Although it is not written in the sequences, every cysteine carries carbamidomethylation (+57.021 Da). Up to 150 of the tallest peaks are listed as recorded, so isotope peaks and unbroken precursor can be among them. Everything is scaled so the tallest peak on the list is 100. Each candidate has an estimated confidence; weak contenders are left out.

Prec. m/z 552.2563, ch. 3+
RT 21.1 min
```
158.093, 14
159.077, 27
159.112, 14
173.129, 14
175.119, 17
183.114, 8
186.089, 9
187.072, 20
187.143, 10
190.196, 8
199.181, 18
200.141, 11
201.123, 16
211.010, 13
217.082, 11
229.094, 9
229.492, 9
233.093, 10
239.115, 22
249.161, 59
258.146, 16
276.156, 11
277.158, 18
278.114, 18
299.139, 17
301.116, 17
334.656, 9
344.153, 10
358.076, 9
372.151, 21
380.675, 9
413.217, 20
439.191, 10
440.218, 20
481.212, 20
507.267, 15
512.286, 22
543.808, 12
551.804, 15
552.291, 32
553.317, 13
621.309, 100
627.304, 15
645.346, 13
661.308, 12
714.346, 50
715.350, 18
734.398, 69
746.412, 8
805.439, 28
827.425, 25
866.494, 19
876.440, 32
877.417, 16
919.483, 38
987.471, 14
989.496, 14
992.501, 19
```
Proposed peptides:
  IYYNNCLSDVHEK (secure, 99%)
Mods: only the fixed ones
Chemical formula: C72H107N19O24S
Calculated mass: 1653.7457 Da
Error: +0.8 ppm
Explained intensity: 25%
Backbone bonds with an ion: 9 of 12
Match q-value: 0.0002
Neutral mass: 1653.747 Da
Peptide ends: one end was not made by the enzyme
Peaks accounted for: a2 (249.161) | y6 (714.346) | y7 (827.425) | y4 (512.286) | b3 (440.218) | y3 (413.217) | y6 isotope (715.350) | b2 (277.158) | y2-H2O (258.146) | y5 (627.304) | y8 (987.471) | y2 (276.156)

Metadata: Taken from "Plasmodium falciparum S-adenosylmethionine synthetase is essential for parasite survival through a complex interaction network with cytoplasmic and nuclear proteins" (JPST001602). Recorded for this sample: organism: Plasmodium falciparum; strain: NF54; extract: streptavidin pull-down of biotinylated proteins; method: nanoLC-MS/MS Orbitrap Exploris 480 DDA positive mode. The peptides result from digestion with trypsin. Fragment ions were generated by HCD.